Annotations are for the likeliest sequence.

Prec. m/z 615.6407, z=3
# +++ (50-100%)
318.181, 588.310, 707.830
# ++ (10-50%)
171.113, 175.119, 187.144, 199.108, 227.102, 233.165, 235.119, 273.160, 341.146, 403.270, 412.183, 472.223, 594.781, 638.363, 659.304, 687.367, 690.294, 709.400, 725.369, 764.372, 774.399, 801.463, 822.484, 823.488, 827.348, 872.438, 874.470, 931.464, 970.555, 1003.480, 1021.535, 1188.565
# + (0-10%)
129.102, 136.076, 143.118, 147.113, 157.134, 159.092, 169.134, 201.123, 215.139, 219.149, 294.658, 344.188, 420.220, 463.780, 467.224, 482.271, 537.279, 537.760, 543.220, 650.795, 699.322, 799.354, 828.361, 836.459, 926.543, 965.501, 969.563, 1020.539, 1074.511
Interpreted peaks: 175.119 (y1+ +R) | 420.220 (y4+ +STG) | 588.310 (y6+ +PA) | 294.658 (y6++) | 725.369 (y7+ +H) | 872.438 (y8+ +F) | 1003.480 (y9+ +M) | 1074.511 (y10+ +A) | 537.760 (y10++) | 1188.565 (y11+ +N) | 594.781 (y11++) | 659.304 (y12++ +E) | 707.830 (y13++ +P) | 764.372 (y14++ +L) | 171.113 (b2+ +LG) | 318.181 (b3+ +F) | 650.795 (y12-NH3++) | 699.322 (y13-NH3++) | 143.118 (a2+) | 199.108 (internal PE-CO) | 227.102 (internal PE) | 235.119 (internal HP) | 341.146 (internal PEN) | 412.183 (internal PENA) | 543.220 (internal PENAM) | 690.294 (internal PENAMF)
Peptide call: LGFLPENAMFHPASTGR
Confidence: 99%
Next best: none
PTMs: none; Molecular formula: C83H125N23O23S; Calculated mass: 1843.9039 Da; Error: -2.0 ppm; Explained intensity: 58%; Source protein: ABC transporter ATP-binding protein (nosF, A0A9W6LUG7); Location: 79-95; Stretches of unproven order: L1-G2, P12-A13, S14-G16

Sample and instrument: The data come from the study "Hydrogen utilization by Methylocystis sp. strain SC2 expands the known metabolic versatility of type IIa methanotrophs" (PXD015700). Species: Methylocystis hydrogenophila. Conditions of this sample: strain: SC2; material: cells. Protein digestion was performed with trypsin. Measured on Q Exactive.